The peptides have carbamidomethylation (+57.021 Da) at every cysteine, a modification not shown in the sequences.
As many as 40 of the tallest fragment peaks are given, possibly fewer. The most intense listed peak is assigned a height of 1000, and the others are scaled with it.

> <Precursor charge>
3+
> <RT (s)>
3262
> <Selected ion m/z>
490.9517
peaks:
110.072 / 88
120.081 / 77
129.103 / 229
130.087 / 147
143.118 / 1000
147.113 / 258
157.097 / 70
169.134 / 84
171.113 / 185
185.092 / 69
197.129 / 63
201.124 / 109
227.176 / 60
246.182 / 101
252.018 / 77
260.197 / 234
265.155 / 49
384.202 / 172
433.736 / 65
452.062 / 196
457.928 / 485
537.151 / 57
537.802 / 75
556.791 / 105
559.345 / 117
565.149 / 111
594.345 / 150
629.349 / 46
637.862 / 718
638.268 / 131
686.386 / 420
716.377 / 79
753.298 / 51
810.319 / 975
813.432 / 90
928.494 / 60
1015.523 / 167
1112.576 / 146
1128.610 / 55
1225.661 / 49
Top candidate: VPSLMRLDLGELK
Conf.: high
Also possible: none
Precursor error: +3.9 ppm | Neutral mass: 1469.833 Da | Residues the ladder does not order: M5-D8, L9-E11
Annotated peaks:
y1+	147.11
y2+	260.20
y5+	559.35
y9++	537.80
y10++	594.35
y11++	637.86
y12++	686.39
y12+++	457.93
b2+	197.13
y1-H2O+	129.10
y1-NH3+	130.09
y11-NH3++	629.35
a2+	169.13

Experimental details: The sample was obtained from Homo sapiens. The protein sample was treated with trypsin for digestion. Fragmentation: HCD.